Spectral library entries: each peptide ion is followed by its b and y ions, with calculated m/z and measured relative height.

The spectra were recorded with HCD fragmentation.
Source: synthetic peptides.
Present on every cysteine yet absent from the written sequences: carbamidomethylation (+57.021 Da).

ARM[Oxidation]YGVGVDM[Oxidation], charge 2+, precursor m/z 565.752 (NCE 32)
	pico m/z 281.080, int. 1000 = y2+
	pico m/z 166.053, int. 510 = y1+
	pico m/z 850.424, int. 400 = b8+
	pico m/z 694.334, int. 330 = b6+
	pico m/z 751.356, int. 330 = b7+
	pico m/z 965.451, int. 230 = b9+
	pico m/z 595.266, int. 90 = b5+
	pico m/z 437.170, int. 80 = y4+
	pico m/z 538.244, int. 60 = b4+
	pico m/z 228.146, int. 30 = b2+
	pico m/z 375.181, int. 30 = b3+
	pico m/z 380.149, int. 30 = y3+
	pico m/z 536.238, int. 20 = y5+
	pico m/z 593.260, int. 20 = y6+

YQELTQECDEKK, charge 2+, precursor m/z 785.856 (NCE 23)
	pico m/z 1037.457, int. 1000 = y8+
	pico m/z 292.129, int. 990 = b2+
	pico m/z 1279.583, int. 880 = y10+
	pico m/z 421.172, int. 750 = b3+
	pico m/z 1150.541, int. 550 = y9+
	pico m/z 640.295, int. 400 = y10++
	pico m/z 936.409, int. 360 = y7+
	pico m/z 808.351, int. 330 = y6+
	pico m/z 704.325, int. 270 = y11++
	pico m/z 534.256, int. 260 = b4+
	pico m/z 275.208, int. 240 = y2+
	pico m/z 679.308, int. 240 = y5+
	pico m/z 1296.505, int. 180 = b10+
	pico m/z 763.362, int. 150 = b6+
	pico m/z 147.113, int. 140 = y1+
	pico m/z 404.250, int. 140 = y3+
	pico m/z 892.405, int. 140 = b7+
	pico m/z 635.304, int. 70 = b5+
	pico m/z 1167.462, int. 60 = b9+
	pico m/z 519.277, int. 40 = y4+
	pico m/z 575.774, int. 40 = y9++

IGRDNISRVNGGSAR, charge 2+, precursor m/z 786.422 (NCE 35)
	pico m/z 756.400, int. 1000 = b7+
	pico m/z 699.366, int. 290 = b14++
	pico m/z 442.241, int. 280 = b4+
	pico m/z 175.119, int. 210 = y1+
	pico m/z 565.805, int. 180 = y11++
	pico m/z 623.318, int. 150 = y12++
	pico m/z 1130.603, int. 120 = y11+
	pico m/z 327.214, int. 110 = b3+
	pico m/z 447.231, int. 90 = y5+
	pico m/z 660.342, int. 80 = y7+
	pico m/z 556.284, int. 40 = b5+
	pico m/z 561.274, int. 40 = y6+
	pico m/z 669.368, int. 40 = b6+
	pico m/z 1397.724, int. 40 = b14+
	pico m/z 563.310, int. 30 = b10++
	pico m/z 663.847, int. 30 = b13++
	pico m/z 701.369, int. 30 = y13++
	pico m/z 729.880, int. 30 = y14++
	pico m/z 1245.629, int. 30 = y12+
	pico m/z 390.210, int. 20 = y4+
	pico m/z 912.501, int. 20 = b8+
	pico m/z 1182.634, int. 20 = b11+

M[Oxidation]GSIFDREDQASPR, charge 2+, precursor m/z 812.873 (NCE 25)
	pico m/z 558.299, int. 1000 = y5+
	pico m/z 479.739, int. 930 = y8++
	pico m/z 1067.446, int. 650 = b9+
	pico m/z 958.470, int. 200 = y8+
	pico m/z 1353.574, int. 180 = b12+
	pico m/z 710.844, int. 130 = y12++
	pico m/z 667.276, int. 110 = b6+
	pico m/z 673.326, int. 100 = y6+
	pico m/z 272.172, int. 50 = y2+
	pico m/z 175.119, int. 40 = y1+
	pico m/z 802.369, int. 40 = y7+
	pico m/z 1266.542, int. 40 = b11+
	pico m/z 205.064, int. 30 = b2+
	pico m/z 359.204, int. 30 = y3+
	pico m/z 952.419, int. 30 = b8+

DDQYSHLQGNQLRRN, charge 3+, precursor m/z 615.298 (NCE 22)
	pico m/z 661.855, int. 1000 = y11++
	pico m/z 743.387, int. 787 = y12++
	pico m/z 618.339, int. 573 = y10++
	pico m/z 359.120, int. 348 = b3+
	pico m/z 549.810, int. 292 = y9++
	pico m/z 493.268, int. 191 = y8++
	pico m/z 231.061, int. 146 = b2+
	pico m/z 807.416, int. 146 = y13++
	pico m/z 522.183, int. 124 = b4+
	pico m/z 429.239, int. 112 = y7++
	pico m/z 133.061, int. 67 = y1+
	pico m/z 859.358, int. 56 = b7+
	pico m/z 746.274, int. 34 = b6+
	pico m/z 987.417, int. 34 = b8+

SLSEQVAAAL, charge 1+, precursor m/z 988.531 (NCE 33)
	pico m/z 545.257, int. 1000 = b5+
	pico m/z 644.325, int. 762 = b6+
	pico m/z 201.123, int. 607 = b2+
	pico m/z 288.155, int. 583 = b3+
	pico m/z 417.198, int. 548 = b4+
	pico m/z 715.362, int. 476 = b7+
	pico m/z 786.399, int. 440 = b8+
	pico m/z 857.436, int. 202 = b9+
	pico m/z 203.139, int. 179 = y2+

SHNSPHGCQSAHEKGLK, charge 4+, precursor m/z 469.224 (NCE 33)
	pico m/z 225.098, int. 1000 = b2+
	pico m/z 607.801, int. 400 = y11++
	pico m/z 147.113, int. 380 = y1+
	pico m/z 317.218, int. 320 = y3+
	pico m/z 574.356, int. 240 = y5+
	pico m/z 445.313, int. 220 = y4+
	pico m/z 711.415, int. 220 = y6+
	pico m/z 538.899, int. 200 = b15+++
	pico m/z 546.717, int. 190 = b10++
	pico m/z 356.211, int. 180 = y6++
	pico m/z 426.173, int. 180 = b4+
	pico m/z 676.330, int. 180 = y12++
	pico m/z 724.857, int. 180 = y13++
	pico m/z 451.223, int. 160 = y12+++
	pico m/z 550.599, int. 160 = y15+++
	pico m/z 330.646, int. 150 = b6++
	pico m/z 483.574, int. 150 = y13+++
	pico m/z 503.201, int. 140 = b9++
	pico m/z 339.141, int. 130 = b3+
	pico m/z 523.226, int. 110 = b5+
	pico m/z 439.172, int. 100 = b8++
	pico m/z 869.484, int. 100 = y8+
	pico m/z 579.290, int. 90 = y10++
	pico m/z 660.285, int. 70 = b6+
	pico m/z 582.236, int. 60 = b11++
	pico m/z 499.275, int. 50 = y9++
	pico m/z 260.197, int. 40 = y2+
	pico m/z 359.157, int. 40 = b7++
	pico m/z 1163.465, int. 30 = b11+

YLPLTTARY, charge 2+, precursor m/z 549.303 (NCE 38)
	pico m/z 611.315, int. 1000 = y5+
	pico m/z 821.452, int. 770 = y7+
	pico m/z 724.399, int. 510 = y6+
	pico m/z 510.267, int. 160 = y4+
	pico m/z 411.229, int. 120 = y7++
	pico m/z 277.155, int. 70 = b2+
	pico m/z 409.219, int. 50 = y3+
	pico m/z 182.081, int. 40 = y1+
	pico m/z 338.182, int. 20 = y2+
	pico m/z 458.766, int. 10 = b8++

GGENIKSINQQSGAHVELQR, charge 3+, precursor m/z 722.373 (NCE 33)
	pico m/z 847.950, int. 1000 = y15++
	pico m/z 996.522, int. 939 = y9+
	pico m/z 781.432, int. 714 = y6+
	pico m/z 644.373, int. 673 = y5+
	pico m/z 545.304, int. 612 = y4+
	pico m/z 783.903, int. 612 = y14++
	pico m/z 358.136, int. 571 = b4+
	pico m/z 909.490, int. 551 = y8+
	pico m/z 391.219, int. 388 = y6++
	pico m/z 244.093, int. 367 = b3+
	pico m/z 471.220, int. 347 = b5+
	pico m/z 683.845, int. 286 = y12++
	pico m/z 416.262, int. 265 = y3+
	pico m/z 175.119, int. 224 = y1+
	pico m/z 498.765, int. 224 = y9++
	pico m/z 1124.581, int. 204 = y10+
	pico m/z 740.387, int. 184 = y13++
	pico m/z 761.374, int. 163 = b15++
	pico m/z 799.431, int. 163 = b8+
	pico m/z 303.178, int. 143 = y2+
	pico m/z 455.249, int. 143 = y8++
	pico m/z 852.469, int. 143 = y7+
	pico m/z 904.492, int. 143 = y16++
	pico m/z 913.474, int. 143 = b9+
	pico m/z 115.050, int. 122 = b2+
	pico m/z 686.347, int. 122 = b7+
	pico m/z 426.738, int. 82 = y7++
	pico m/z 521.270, int. 82 = b10++
	pico m/z 626.823, int. 82 = y11++
	pico m/z 875.429, int. 82 = b17++
	pico m/z 1041.532, int. 82 = b10+
	pico m/z 1366.682, int. 82 = y12+
	pico m/z 562.794, int. 61 = y10++
	pico m/z 1252.639, int. 61 = y11+
	pico m/z 1384.682, int. 61 = b14+
	pico m/z 457.241, int. 41 = b9++
	pico m/z 961.514, int. 41 = y17++

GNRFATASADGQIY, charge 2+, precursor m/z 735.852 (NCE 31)
	pico m/z 1176.539, int. 1000 = b12+
	pico m/z 295.165, int. 480 = y2+
	pico m/z 718.363, int. 410 = b7+
	pico m/z 991.459, int. 350 = b10+
	pico m/z 182.081, int. 340 = y1+
	pico m/z 496.233, int. 340 = b10++
	pico m/z 876.432, int. 310 = b9+
	pico m/z 546.278, int. 290 = b5+
	pico m/z 805.395, int. 260 = b8+
	pico m/z 647.326, int. 210 = b6+
	pico m/z 1048.481, int. 200 = b11+
	pico m/z 524.744, int. 140 = b11++
	pico m/z 588.773, int. 140 = b12++
	pico m/z 645.315, int. 130 = b13++
	pico m/z 328.173, int. 120 = b3+
	pico m/z 403.201, int. 80 = b8++
	pico m/z 475.241, int. 80 = b4+
	pico m/z 438.720, int. 60 = b9++
	pico m/z 172.072, int. 50 = b2+
	pico m/z 423.224, int. 50 = y3+
	pico m/z 1289.623, int. 40 = b13+
	pico m/z 359.685, int. 30 = b7++
	pico m/z 753.341, int. 10 = y7+

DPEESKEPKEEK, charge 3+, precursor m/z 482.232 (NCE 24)
	pico m/z 616.804, int. 1000 = y10++
	pico m/z 315.676, int. 929 = y5++
	pico m/z 552.283, int. 429 = y9++
	pico m/z 585.270, int. 429 = b10++
	pico m/z 276.155, int. 357 = y2+
	pico m/z 487.761, int. 357 = y8++
	pico m/z 665.330, int. 286 = y11++
	pico m/z 815.342, int. 286 = b7+
	pico m/z 213.087, int. 214 = b2+
	pico m/z 630.346, int. 214 = y5+
	pico m/z 147.113, int. 143 = y1+
	pico m/z 342.130, int. 143 = b3+
	pico m/z 649.791, int. 143 = b11++
	pico m/z 408.175, int. 71 = b7++

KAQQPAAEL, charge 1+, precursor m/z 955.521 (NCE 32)
	pico m/z 500.271, int. 1000 = y5+
	pico m/z 456.257, int. 590 = b4+
	pico m/z 695.383, int. 540 = b7+
	pico m/z 824.426, int. 390 = b8+
	pico m/z 328.198, int. 330 = b3+
	pico m/z 624.346, int. 240 = b6+
	pico m/z 628.330, int. 140 = y6+

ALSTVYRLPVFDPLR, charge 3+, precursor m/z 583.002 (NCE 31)
	pico m/z 781.938, int. 1000 = y13++
	pico m/z 385.256, int. 630 = y3+
	pico m/z 687.898, int. 380 = y11++
	pico m/z 638.364, int. 310 = y10++
	pico m/z 185.128, int. 230 = b2+
	pico m/z 738.422, int. 230 = y12++
	pico m/z 647.351, int. 200 = y5+
	pico m/z 175.119, int. 80 = y1+
	pico m/z 843.472, int. 70 = y7+
	pico m/z 786.943, int. 50 = b14++
	pico m/z 272.160, int. 40 = b3+
	pico m/z 500.283, int. 40 = y4+
	pico m/z 324.179, int. 30 = y5++
	pico m/z 422.240, int. 30 = y7++
	pico m/z 556.832, int. 30 = y9++
	pico m/z 746.420, int. 30 = y6+
	pico m/z 838.480, int. 20 = y14++
	pico m/z 904.525, int. 20 = b8+
	pico m/z 956.556, int. 20 = y8+
	pico m/z 501.293, int. 10 = b9++
	pico m/z 791.441, int. 10 = b7+